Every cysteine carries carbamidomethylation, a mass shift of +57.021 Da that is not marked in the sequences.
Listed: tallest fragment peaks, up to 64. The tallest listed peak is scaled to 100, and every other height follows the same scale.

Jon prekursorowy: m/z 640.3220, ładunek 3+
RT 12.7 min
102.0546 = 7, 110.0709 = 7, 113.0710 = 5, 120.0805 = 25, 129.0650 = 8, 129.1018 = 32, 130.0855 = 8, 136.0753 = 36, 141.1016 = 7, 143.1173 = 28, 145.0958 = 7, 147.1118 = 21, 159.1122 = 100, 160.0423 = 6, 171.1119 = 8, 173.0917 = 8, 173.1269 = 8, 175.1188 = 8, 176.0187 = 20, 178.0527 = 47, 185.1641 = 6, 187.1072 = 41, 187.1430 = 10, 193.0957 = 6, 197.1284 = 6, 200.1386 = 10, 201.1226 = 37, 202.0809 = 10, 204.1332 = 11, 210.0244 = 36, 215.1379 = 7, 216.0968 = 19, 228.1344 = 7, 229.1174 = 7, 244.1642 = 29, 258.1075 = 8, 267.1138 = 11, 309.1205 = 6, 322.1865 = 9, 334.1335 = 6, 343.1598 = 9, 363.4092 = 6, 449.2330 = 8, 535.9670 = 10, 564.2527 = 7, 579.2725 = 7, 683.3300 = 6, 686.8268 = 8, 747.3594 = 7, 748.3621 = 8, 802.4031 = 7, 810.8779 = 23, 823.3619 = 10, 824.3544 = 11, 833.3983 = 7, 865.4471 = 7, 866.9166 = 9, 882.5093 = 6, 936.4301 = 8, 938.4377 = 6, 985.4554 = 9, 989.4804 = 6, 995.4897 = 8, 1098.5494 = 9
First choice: SVLTEQYLGHNIDGSTGK
Certainty: fairly high, 90%
Close rivals: none close
PTMs: none | Precursor mass error: +0.5 ppm | Explained intensity: 37% | Backbone bonds with an ion: 7 of 17 | Precursor neutral mass: 1917.944 Da | Order not shown by the fragments: S1-V2, L3-Y7, G9-I12, G14-T16
Matched peaks: y1 = 147.1118 | y2 = 204.1332 | y5 = 449.2330 | y6 = 564.2527 | y10 = 985.4554 | y11 = 1098.5494 | y16^2 = 866.9166 | b2 = 187.1072 | y1-H2O = 129.1018 | y1-NH3 = 130.0855 | y13-NH3^2 = 686.8268 | a2 = 159.1122 | NID internal = 343.1598 | Imm-E = 102.0546 | Imm-H = 110.0709 | Imm-Y = 136.0753

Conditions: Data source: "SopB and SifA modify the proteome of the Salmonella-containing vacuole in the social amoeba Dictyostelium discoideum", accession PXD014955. The study's record names Dictyostelium discoideum and Salmonella enterica subsp. enterica serovar Typhimurium str. 14028S. The protein sample was treated with trypsin for digestion. MS/MS on Q Exactive, fragmentation by HCD.